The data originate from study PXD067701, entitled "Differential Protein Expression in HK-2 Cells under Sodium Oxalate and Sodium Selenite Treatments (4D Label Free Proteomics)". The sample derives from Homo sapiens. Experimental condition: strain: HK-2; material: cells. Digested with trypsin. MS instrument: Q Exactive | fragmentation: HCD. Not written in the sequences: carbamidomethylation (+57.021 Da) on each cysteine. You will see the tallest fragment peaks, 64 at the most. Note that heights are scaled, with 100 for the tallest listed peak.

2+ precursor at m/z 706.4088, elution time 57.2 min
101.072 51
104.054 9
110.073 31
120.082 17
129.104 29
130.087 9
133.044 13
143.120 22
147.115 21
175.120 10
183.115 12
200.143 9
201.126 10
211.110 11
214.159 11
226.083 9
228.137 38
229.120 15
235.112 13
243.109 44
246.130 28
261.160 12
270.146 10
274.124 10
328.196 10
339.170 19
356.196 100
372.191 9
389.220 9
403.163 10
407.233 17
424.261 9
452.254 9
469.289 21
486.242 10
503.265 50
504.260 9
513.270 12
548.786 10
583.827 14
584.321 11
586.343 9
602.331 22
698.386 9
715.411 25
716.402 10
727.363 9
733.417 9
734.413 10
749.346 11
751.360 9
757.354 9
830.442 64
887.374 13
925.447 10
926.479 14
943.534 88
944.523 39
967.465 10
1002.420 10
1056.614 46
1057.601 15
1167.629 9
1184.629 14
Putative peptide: NLQPLMRSPISR (prob. 85%); else something unlisted (prob. 15%)
Mods: none; Elemental formula: C60H106N20O17S; Precursor mass error: +18.8 ppm; Share of listed intensity explained: 27%; Bonds covered: 3 of 11; Precursor neutral mass: 1410.803 Da; Residues whose order the peaks leave open: N1-L2, P4-S11
Peak annotations: imm. Q (101.07), imm. M (104.05), y1 (175.12), a2 (200.14), b2-NH3 (211.11), b2 (228.14), a3 (328.20), b3-NH3 (339.17), b3 (356.20), y10-H2O(2+) (583.83), y10-NH3(2+) (584.32), y9 (1056.61), y10-NH3 (1167.63)